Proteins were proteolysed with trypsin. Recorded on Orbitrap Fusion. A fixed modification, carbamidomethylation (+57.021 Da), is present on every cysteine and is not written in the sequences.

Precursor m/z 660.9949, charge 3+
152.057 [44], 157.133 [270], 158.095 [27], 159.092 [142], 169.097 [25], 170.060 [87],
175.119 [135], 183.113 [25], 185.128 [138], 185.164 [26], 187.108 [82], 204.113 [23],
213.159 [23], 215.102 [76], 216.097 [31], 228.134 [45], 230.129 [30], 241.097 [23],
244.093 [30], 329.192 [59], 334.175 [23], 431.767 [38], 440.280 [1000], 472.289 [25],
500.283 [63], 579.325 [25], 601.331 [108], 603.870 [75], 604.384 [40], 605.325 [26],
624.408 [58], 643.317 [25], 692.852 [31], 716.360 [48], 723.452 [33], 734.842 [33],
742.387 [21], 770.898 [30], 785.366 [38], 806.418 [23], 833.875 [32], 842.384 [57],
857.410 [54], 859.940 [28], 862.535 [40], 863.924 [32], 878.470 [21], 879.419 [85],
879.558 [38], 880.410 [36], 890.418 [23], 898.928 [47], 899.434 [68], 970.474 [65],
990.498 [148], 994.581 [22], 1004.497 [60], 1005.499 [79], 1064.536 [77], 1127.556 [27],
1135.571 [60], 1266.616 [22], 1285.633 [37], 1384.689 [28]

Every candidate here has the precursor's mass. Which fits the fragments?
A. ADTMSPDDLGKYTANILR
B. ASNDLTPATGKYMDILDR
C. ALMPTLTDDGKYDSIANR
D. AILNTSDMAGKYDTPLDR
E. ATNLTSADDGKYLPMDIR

Option D: AILNTSDMAGKYDTPLDR. Count of matched b and y ions: 1 for A, 1 for B, 3 for C, 13 for D and 1 for E.

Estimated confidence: 99%
Ions assigned:
- a2, 157.133
- y8-17, 990.498
- b2, 185.128
- y1, 175.119
- y5, 601.331
- y7, 879.419
- y9, 1064.536
- b9-18, 899.434
- y4, 500.283
- y10, 1135.571
- y15^2+, 842.384
- y6, 716.360
- y16^2+, 898.928
- y14^2+, 785.366
- y13^2+, 734.842
- y15-17^2+, 833.875
- y1-17, 158.095
- y16-17^2+, 890.418
- y11, 1266.616